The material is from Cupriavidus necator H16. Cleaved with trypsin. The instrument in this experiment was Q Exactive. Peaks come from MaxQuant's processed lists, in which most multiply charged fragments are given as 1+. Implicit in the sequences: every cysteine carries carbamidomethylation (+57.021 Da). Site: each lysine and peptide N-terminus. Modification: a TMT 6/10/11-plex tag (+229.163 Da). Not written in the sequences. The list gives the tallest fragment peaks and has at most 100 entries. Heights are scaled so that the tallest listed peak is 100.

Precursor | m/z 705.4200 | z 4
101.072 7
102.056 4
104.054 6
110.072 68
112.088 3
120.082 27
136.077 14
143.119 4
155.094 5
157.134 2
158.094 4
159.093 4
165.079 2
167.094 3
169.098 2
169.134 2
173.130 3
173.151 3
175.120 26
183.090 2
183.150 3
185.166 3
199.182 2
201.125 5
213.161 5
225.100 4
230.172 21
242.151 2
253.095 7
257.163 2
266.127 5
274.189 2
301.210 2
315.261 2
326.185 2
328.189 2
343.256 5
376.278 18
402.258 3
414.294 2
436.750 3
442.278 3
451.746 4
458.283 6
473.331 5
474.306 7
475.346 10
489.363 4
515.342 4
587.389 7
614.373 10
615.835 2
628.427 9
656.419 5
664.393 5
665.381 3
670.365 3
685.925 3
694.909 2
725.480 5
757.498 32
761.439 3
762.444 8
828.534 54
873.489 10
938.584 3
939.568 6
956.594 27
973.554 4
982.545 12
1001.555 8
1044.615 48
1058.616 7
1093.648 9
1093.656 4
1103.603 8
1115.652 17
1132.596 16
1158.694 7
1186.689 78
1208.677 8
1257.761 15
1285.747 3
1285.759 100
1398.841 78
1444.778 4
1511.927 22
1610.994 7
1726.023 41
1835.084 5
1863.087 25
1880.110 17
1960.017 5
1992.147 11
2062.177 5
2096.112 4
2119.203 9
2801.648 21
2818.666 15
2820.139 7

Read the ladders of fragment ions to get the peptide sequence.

The precursor ion at m/z 705.4200 carries charge 4+, so its neutral mass is 2817.651 Da.

The y ladder begins at 19.018 (water plus a proton) and is read from the C-terminus:
y1 175.120: +156.102 = R
y2 274.189: +99.069 = V
y4 474.306: +200.117 = possibly L/I + S, or T + V (order not shown)
y5 587.389: +113.083 = L/I
y7 757.498: +170.109 = possibly A + V, or G + L/I (order not shown)
y8 828.534: +71.036 = A
y9 956.594: +128.060 = Q
y10 1093.648: +137.054 = H
y11 1208.677: +115.029 = D
Difference between MH+ and the last y ion: 1609.98 = residues left unassigned

In the b series, reading runs from the N-terminus and begins at a proton (1.007):
b1 343.256: +342.249 = L/I with the terminal +229.16
b2 458.283: +115.027 = D
b(n) 1044.615: +586.332 = residues left unassigned
b(n) 1115.652: +71.037 = A
b(n) 1186.689: +71.037 = A
b(n) 1285.747: +99.058 = V
b(n) 1398.841: +113.094 = L/I
b(n) 1511.927: +113.086 = L/I
b(n) 1610.994: +99.067 = V
b(n) 1726.023: +115.029 = D
b(n) 1863.087: +137.064 = H
b(n) 2062.177: +199.090 = possibly A + Q (order not shown)
b(n) 2119.203: +57.026 = G

b 2119.203 plus y 587.389 differs from the neutral mass plus two protons by 113.07 = L/I

Putting the steps together: LD<586.332>AAVLLVDHQAGLL<200.117>VR. This is not a full sequence. Any L could be I.

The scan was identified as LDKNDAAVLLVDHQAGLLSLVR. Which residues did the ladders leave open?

K[+229.1629]ND accounts for the 586.332 gap (calc. 586.328).
SL accounts for the 200.117 gap (calc. 200.116).
The peptide's calculated mass is 2817.648 Da.

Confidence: 99%
Peak assignments: 101.072 imm. Q, 110.072 imm. H, 112.088 imm. R-NH3, 158.094 y1-NH3, 173.130 int LS-CO, 175.120 y1, 185.166 int VL-CO, 201.125 int LS, 213.161 int VL, 225.100 int DH-CO, 230.172 tag ion, 242.151 int AAV, 253.095 int DH, 257.163 y2-NH3, 266.127 int HQ, 274.189 y2, 315.261 a1, 328.189 int LVD, 343.256 b1, 458.283 b2, 474.306 y4, 587.389 y5, 757.498 y7, 828.534 y8, 938.584 y9-H2O, 939.568 y9-NH3, 956.594 y9, 1044.615 b5, 1093.648 y10, 1115.652 b6, 1158.694 a7, 1186.689 b7, 1208.677 y11, 1257.761 a8, 1285.747 b8, 1398.841 b9, 1511.927 b10, 1610.994 b11, 1726.023 b12, 1835.084 a13, 1863.087 b13, 2062.177 b15, 2119.203 b16, 2818.666 precursor